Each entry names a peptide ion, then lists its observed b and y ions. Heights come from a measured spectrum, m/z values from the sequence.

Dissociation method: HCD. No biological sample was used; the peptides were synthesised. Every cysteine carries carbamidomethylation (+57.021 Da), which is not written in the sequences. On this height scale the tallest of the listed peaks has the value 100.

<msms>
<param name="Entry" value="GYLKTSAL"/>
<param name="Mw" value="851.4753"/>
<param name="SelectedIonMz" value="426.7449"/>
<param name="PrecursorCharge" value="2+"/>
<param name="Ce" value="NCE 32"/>
<x>132.102 203.139 221.092 290.171 334.176 391.219 462.271 519.314 563.319 632.398 650.351 721.388</x>
<ab>100.00 27.00 37.01 4.00 6.00 12.00 4.00 62.99 5.00 66.99 10.00 15.00</ab>
<annotation>"y1" "y2" "b2" "y3" "b3" "y4" "b4" "y5" "b5" "y6" "b6" "b7"</annotation>
</msms>

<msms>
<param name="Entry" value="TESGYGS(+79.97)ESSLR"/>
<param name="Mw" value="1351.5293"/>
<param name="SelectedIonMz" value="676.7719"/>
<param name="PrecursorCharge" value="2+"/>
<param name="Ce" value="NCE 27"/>
<x>175.119 231.098 288.203 318.130 375.151 489.700 538.214 561.727 758.308 815.329 978.393 1035.414 1122.446</x>
<ab>34.01 87.01 12.00 20.00 10.00 12.00 9.00 20.00 27.00 100.00 23.00 37.01 91.02</ab>
<annotation>"y1" "b2" "y2" "b3" "b4" "y8^2" "b5" "y10^2" "y6" "y7" "y8" "y9" "y10"</annotation>
</msms>

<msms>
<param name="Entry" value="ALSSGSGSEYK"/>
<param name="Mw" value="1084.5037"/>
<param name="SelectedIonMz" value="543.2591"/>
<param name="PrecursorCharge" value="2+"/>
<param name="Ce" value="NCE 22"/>
<x>147.113 185.128 272.160 310.176 359.193 416.214 439.219 451.199 503.246 507.741 526.251 583.272 670.304 727.326 776.342 814.358 901.390</x>
<ab>4.00 91.02 22.00 8.00 3.00 3.00 1.00 33.01 2.00 10.00 2.00 7.00 7.00 18.99 1.00 21.00 100.00</ab>
<annotation>"y1" "b2" "b3" "y2" "b4" "b5" "y3" "y9^2" "b6" "y10^2" "y4" "y5" "y6" "y7" "b9" "y8" "y9"</annotation>
</msms>

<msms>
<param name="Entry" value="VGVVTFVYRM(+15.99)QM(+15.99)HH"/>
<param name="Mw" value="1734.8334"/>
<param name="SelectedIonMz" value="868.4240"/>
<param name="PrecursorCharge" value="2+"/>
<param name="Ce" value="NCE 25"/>
<x>156.077 256.166 293.136 355.234 440.171 456.282 603.350 640.787 691.311 702.419 715.265 722.360 740.845 790.379 790.889 818.890 871.366 1021.583 1034.429 1133.498 1280.566 1296.677 1381.614 1443.712 1580.771</x>
<ab>83.98 22.00 17.00 5.00 7.00 8.00 9.00 6.00 13.00 9.00 5.00 6.00 16.00 5.00 100.00 6.00 9.00 6.00 10.00 9.00 9.00 9.00 11.00 14.00 28.00</ab>
<annotation>"y1" "b3" "y2" "b4" "y3" "b5" "b6" "y9^2" "y10^2" "b7" "y5" "b12^2" "y11^2" "y12^2" "b13^2" "y13^2" "y6" "b9" "y7" "y8" "y9" "b11" "y10" "b12" "b13"</annotation>
</msms>

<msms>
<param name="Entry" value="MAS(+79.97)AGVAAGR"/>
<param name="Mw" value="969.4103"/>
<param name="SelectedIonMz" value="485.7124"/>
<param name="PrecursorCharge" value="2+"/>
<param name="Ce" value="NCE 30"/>
<x>175.119 203.085 232.140 237.145 265.656 303.178 370.083 374.215 473.283 498.142 530.305 601.342 768.340 839.377</x>
<ab>11.00 25.00 9.00 2.00 1.00 20.00 11.00 81.01 42.99 1.00 100.00 37.01 22.00 2.00</ab>
<annotation>"y1" "b2" "y2" "y5^2" "y6^2" "y3" "b3" "y4" "y5" "b5" "y6" "y7" "y8" "y9"</annotation>
</msms>